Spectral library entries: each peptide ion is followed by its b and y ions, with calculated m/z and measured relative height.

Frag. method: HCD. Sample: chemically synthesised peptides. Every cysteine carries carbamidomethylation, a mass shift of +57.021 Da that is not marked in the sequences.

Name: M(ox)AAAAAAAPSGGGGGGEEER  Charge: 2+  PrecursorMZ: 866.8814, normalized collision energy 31
175.119 | 3% <y1>
219.080 | 21% <b2>
290.117 | 19% <b3>
304.162 | 6% <y2>
361.154 | 18% <b4>
432.191 | 13% <b5>
433.204 | 4% <y3>
503.228 | 15% <b6>
544.734 | 6% <y12²⁺>
574.265 | 15% <b7>
645.302 | 6% <b8>
847.354 | 3% <y9>
991.408 | 3% <y11>
1088.460 | 100% <y12>
1159.497 | 36% <y13>
1230.535 | 34% <y14>
1301.572 | 24% <y15>
1372.609 | 17% <y16>
1443.646 | 9% <y17>

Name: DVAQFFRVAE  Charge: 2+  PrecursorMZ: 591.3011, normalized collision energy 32
148.060 | 14% <y1>
215.103 | 60% <b2>
219.098 | 11% <y2>
286.140 | 12% <b3>
414.198 | 5% <b4>
432.722 | 3% <b7²⁺>
474.267 | 12% <y4>
621.336 | 42% <y5>
768.404 | 100% <y6>
864.436 | 10% <b7>
896.462 | 43% <y7>
963.505 | 3% <b8>
967.500 | 77% <y8>
1034.542 | 4% <b9>

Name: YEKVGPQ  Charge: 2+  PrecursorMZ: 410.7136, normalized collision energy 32
147.076 | 24% <y1>
244.129 | 85% <y2>
293.113 | 13% <b2>
301.151 | 95% <y3>
400.219 | 28% <y4>
421.208 | 4% <b3>
520.277 | 7% <b4>
528.314 | 100% <y5>
577.298 | 12% <b5>
657.357 | 74% <y6>

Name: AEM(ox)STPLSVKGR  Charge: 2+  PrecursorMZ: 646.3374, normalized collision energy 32
175.119 | 2% <y1>
201.087 | 10% <b2>
232.140 | 6% <y2>
348.122 | 14% <b3>
360.235 | 8% <y3>
378.740 | 5% <y7²⁺>
429.264 | 2% <y8²⁺>
435.154 | 2% <b4>
459.304 | 4% <y4>
472.780 | 1% <y9²⁺>
536.202 | 3% <b5>
546.298 | 15% <y10²⁺>
610.819 | 4% <y11²⁺>
659.420 | 3% <y6>
756.473 | 100% <y7>
857.520 | 12% <y8>
944.552 | 25% <y9>
1091.588 | 4% <y10>

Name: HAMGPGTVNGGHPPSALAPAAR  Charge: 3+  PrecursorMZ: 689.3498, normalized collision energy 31
175.119 | 13% <y1>
209.103 | 74% <b2>
340.144 | 9% <b3>
397.165 | 8% <b4>
414.246 | 14% <y4>
427.248 | 15% <y9²⁺>
461.714 | 3% <b10²⁺>
475.775 | 85% <y10²⁺>
485.283 | 8% <y5>
544.304 | 3% <y11²⁺>
558.754 | 13% <b12²⁺>
598.367 | 7% <y6>
601.325 | 2% <y13²⁺>
607.280 | 2% <b13²⁺>
652.287 | 4% <b7>
658.347 | 4% <y14²⁺>
669.404 | 6% <y7>
699.323 | 3% <b15²⁺>
707.881 | 3% <y15²⁺>
734.841 | 1% <b16²⁺>
751.356 | 3% <b8>
756.436 | 9% <y8>
758.405 | 4% <y16²⁺>
786.916 | 3% <y17²⁺>
826.902 | 5% <b18²⁺>
835.442 | 19% <y18²⁺>
853.489 | 35% <y9>
863.953 | 25% <y19²⁺>
865.398 | 2% <b9>
922.420 | 3% <b10>
929.473 | 27% <y20²⁺>
950.542 | 100% <y10>
964.992 | 12% <y21²⁺>
979.441 | 20% <b11>
1087.601 | 3% <y11>
1116.500 | 17% <b12>
1144.622 | 2% <y12>
1201.644 | 5% <y13>
1315.687 | 7% <y14>

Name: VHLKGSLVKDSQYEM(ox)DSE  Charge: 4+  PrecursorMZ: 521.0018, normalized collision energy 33
148.060 | 100% <y1>
235.092 | 24% <y2>
237.135 | 64% <b2>
350.219 | 27% <b3>
368.229 | 7% <b7²⁺>
388.896 | 2% <b11³⁺>
417.763 | 4% <b8²⁺>
431.582 | 3% <b12³⁺>
478.314 | 5% <b4>
485.937 | 6% <b13³⁺>
528.951 | 10% <b14³⁺>
535.335 | 3% <b5>
539.324 | 5% <b10²⁺>
577.963 | 3% <b15³⁺>
582.840 | 5% <b11²⁺>
646.870 | 31% <b12²⁺>
728.401 | 25% <b13²⁺>
735.451 | 10% <b7>
792.923 | 18% <b14²⁺>
834.520 | 12% <b8>

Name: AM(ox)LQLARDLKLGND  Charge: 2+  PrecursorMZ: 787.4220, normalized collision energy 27
219.080 | 28% <b2>
248.088 | 17% <y2>
305.109 | 11% <y3>
332.164 | 11% <b3>
418.193 | 50% <y4>
460.222 | 11% <b4>
546.288 | 28% <y5>
573.307 | 6% <b5>
578.829 | 17% <b10²⁺>
621.844 | 11% <y11²⁺>
635.371 | 100% <b11²⁺>
659.372 | 39% <y6>
663.882 | 33% <b12²⁺>
678.386 | 28% <y12²⁺>
720.903 | 44% <b13²⁺>
800.445 | 6% <b7>
915.472 | 39% <b8>
1001.537 | 17% <y9>
1028.556 | 33% <b9>
1114.621 | 11% <y10>
1156.651 | 39% <b10>
1242.680 | 6% <y11>
1355.764 | 11% <y12>

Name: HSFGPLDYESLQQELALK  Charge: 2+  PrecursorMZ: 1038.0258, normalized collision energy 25
147.113 | 14% <y1>
225.098 | 100% <b2>
260.197 | 33% <y2>
331.234 | 31% <y3>
372.167 | 35% <b3>
429.188 | 37% <b4>
444.318 | 24% <y4>
573.361 | 10% <y5>
639.325 | 20% <b6>
701.419 | 15% <y6>
751.849 | 15% <b13²⁺>
754.352 | 61% <b7>
816.370 | 55% <b14²⁺>
823.935 | 15% <y14²⁺>
829.478 | 12% <y7>
852.446 | 8% <y15²⁺>
872.912 | 15% <b15²⁺>
908.431 | 34% <b16²⁺>
917.415 | 19% <b8>
925.980 | 36% <y16²⁺>
942.562 | 9% <y8>
964.973 | 6% <b17²⁺>
969.496 | 38% <y17²⁺>
1046.458 | 32% <b9>
1133.490 | 6% <b10>
1158.636 | 19% <y10>
1246.574 | 16% <b11>
1321.700 | 55% <y11>
1374.632 | 15% <b12>
1436.727 | 20% <y12>
1502.691 | 6% <b13>
1631.734 | 14% <b14>
1646.864 | 28% <y14>
1703.885 | 31% <y15>
1744.818 | 13% <b15>
1815.855 | 14% <b16>
1850.953 | 42% <y16>
1928.939 | 9% <b17>
1937.985 | 6% <y17>